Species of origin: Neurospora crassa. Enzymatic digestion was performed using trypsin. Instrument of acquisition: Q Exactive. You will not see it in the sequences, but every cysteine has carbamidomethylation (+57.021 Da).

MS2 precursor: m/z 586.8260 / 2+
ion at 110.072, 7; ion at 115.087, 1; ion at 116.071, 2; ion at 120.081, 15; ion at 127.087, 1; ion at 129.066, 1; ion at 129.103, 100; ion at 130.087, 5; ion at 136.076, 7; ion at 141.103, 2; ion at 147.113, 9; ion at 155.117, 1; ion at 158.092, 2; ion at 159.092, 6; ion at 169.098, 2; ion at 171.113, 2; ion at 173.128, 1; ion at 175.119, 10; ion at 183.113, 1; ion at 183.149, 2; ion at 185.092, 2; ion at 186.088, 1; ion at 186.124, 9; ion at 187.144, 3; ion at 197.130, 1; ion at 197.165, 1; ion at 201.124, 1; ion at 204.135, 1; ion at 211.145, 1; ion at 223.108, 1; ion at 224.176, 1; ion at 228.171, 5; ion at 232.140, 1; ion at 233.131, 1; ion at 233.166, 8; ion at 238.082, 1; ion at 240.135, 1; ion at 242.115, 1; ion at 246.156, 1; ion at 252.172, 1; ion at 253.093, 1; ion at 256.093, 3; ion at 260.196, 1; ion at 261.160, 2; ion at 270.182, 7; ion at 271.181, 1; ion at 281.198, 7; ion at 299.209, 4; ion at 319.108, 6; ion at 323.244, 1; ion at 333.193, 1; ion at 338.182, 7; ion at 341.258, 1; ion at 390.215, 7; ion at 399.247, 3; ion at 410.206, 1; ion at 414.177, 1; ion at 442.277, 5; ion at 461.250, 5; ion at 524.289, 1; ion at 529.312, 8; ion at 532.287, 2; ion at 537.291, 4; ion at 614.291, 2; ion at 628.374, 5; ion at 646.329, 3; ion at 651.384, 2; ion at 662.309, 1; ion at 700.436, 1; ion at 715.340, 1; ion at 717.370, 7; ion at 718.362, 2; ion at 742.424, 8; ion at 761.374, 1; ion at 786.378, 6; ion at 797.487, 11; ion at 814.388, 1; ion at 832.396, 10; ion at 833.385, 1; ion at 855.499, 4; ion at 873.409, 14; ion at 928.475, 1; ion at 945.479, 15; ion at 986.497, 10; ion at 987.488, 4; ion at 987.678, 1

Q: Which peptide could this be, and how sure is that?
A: VKLDANAAGWK 99%

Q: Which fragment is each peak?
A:
m/z 129.10: y1-H2O
m/z 130.09: y1-NH3
m/z 147.11: y1
m/z 159.09: imm(W)
m/z 211.15: b2-NH3
m/z 228.17: b2
m/z 323.24: b3-H2O
m/z 333.19: y2
m/z 341.26: b3
m/z 390.22: y3
m/z 461.25: y4
m/z 532.29: y5
m/z 537.29: y10++
m/z 646.33: y6
m/z 717.37: y7
m/z 814.39: y8-H2O
m/z 832.40: y8
m/z 945.48: y9